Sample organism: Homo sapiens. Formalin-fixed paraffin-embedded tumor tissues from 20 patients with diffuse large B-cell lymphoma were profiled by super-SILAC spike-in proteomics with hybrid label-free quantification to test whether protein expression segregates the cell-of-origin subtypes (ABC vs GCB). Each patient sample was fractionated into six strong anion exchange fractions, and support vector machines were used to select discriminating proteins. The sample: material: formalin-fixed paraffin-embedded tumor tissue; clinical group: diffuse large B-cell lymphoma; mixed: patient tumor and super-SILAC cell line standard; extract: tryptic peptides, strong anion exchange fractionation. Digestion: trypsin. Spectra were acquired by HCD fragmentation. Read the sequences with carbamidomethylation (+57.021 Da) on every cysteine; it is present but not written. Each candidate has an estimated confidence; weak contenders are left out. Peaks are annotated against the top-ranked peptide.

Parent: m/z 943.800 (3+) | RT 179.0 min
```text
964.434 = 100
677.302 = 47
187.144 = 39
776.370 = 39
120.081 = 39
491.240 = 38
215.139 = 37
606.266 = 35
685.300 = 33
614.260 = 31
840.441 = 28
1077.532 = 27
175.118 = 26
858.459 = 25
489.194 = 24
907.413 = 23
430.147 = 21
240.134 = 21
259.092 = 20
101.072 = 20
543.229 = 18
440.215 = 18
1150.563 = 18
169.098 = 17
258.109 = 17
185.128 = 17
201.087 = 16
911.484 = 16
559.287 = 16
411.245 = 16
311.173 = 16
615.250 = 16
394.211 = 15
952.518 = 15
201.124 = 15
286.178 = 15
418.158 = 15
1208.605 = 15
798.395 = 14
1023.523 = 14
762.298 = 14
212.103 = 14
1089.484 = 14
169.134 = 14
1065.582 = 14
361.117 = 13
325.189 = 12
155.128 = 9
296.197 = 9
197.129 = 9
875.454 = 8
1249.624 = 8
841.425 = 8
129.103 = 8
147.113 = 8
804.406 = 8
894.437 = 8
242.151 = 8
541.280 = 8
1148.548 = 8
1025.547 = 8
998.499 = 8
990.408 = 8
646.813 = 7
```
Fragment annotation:
m/z 101.072: Imm-Q
m/z 120.081: Imm-F
m/z 175.118: y1
m/z 240.134: internal-PAA
m/z 242.151: internal-ALG
m/z 311.173: internal-PAAA
m/z 325.189: internal-PVQ
m/z 440.215: internal-PVQD
m/z 491.240: y4
m/z 559.287: internal-PAAATF
m/z 606.266: y5
m/z 677.302: y6
m/z 776.370: y7
m/z 840.441: b8-H2O
m/z 858.459: b8
m/z 907.413: y8
m/z 964.434: y9
m/z 1077.532: y10
m/z 1148.548: y11
Putative peptide: WLPAAATFPVQDPASGAALGMVADCGVR via the M+1 peak
Estimated probability: 90%
Share of listed intensity explained: 44%
Bond coverage: 10 of 27
Protein: Succinate-semialdehyde dehydrogenase, mitochondrial (ALDH5A1, P51649)
Residues: 69-96
Precursor neutral mass: 2828.378 Da (M+1 peak)